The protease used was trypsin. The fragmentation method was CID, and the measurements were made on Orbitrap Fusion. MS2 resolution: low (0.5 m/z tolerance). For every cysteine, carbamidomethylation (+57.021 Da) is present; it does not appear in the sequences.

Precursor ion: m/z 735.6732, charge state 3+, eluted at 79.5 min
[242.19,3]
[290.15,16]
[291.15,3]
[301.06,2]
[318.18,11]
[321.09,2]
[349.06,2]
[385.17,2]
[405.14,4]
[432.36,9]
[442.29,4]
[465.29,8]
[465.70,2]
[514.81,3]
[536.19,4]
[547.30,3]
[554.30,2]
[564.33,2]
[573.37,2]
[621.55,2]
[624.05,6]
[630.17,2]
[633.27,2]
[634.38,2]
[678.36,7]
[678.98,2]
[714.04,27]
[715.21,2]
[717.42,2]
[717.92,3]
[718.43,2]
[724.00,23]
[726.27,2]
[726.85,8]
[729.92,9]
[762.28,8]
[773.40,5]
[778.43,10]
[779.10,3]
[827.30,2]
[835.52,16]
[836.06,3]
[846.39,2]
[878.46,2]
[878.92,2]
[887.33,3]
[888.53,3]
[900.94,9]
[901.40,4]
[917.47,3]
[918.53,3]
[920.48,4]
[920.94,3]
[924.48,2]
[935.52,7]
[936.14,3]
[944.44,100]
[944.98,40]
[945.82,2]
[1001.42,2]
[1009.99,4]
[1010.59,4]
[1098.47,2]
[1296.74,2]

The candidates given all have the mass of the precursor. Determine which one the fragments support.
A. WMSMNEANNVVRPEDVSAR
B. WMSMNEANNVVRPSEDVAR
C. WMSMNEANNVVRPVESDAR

Best fit: A
Matched b and y ions by option: 19 for A, 16 for B and 17 for C.

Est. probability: 0.99
Matched peaks: 290.15 = a2; 318.18 = b2; 405.14 = b3; 432.36 = y4; 465.29 = y8++; 514.81 = y9++; 536.19 = b4; 547.30 = y5; 621.55 = y11++; 633.27 = b5-NH3; 678.36 = y12++; 714.04 = y13++; 729.92 = p-H2O+++; 762.28 = b6-NH3; 773.40 = y7; 778.43 = y14++; 835.52 = y15++; 887.33 = b15++; 900.94 = y16++; 935.52 = y17-H2O++; 944.44 = y17++; 1009.99 = y18++